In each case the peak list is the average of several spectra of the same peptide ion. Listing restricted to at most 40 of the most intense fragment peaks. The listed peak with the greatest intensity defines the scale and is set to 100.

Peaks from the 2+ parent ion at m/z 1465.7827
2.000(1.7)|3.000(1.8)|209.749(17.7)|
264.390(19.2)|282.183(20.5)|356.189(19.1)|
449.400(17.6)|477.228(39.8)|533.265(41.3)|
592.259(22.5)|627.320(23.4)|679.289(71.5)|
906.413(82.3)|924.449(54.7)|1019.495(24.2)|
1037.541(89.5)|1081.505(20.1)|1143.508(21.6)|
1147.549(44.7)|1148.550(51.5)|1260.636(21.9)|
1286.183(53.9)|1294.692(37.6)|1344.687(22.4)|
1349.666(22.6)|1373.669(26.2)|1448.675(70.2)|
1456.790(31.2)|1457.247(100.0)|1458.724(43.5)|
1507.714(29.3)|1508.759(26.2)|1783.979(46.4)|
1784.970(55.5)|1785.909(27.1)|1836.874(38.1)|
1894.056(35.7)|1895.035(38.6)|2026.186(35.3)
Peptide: LNDQRPAELPPLNVLIQINISDENSK (0.99)
Modified residues: none
Molecular formula: C127H212N36O43
Cleavages seen: 13 of 25
From protein: Pyridoxal phosphate homeostasis protein (yggS, P67080)
Position in protein: 112-137
Marked peaks: {"int(QIN)": 356.19, "y4": 477.23, "y5": 592.26, "b5": 627.32, "y6": 679.29, "y8": 906.41, "b8": 924.45, "y9": 1019.50, "b9": 1037.54, "y10": 1147.55, "y10 isotope": 1148.55, "y11": 1260.64, "y23-NH3^2+": 1286.18, "y23^2+": 1294.69, "b12": 1344.69, "parent-H2O^2+": 1456.79, "parent-NH3^2+": 1457.25, "b13": 1458.72, "b16": 1783.98, "b16 isotope": 1784.97, "y17": 1894.06, "b17-NH3": 1895.04}

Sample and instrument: Species of origin: Escherichia coli. Acquired with HCD fragmentation.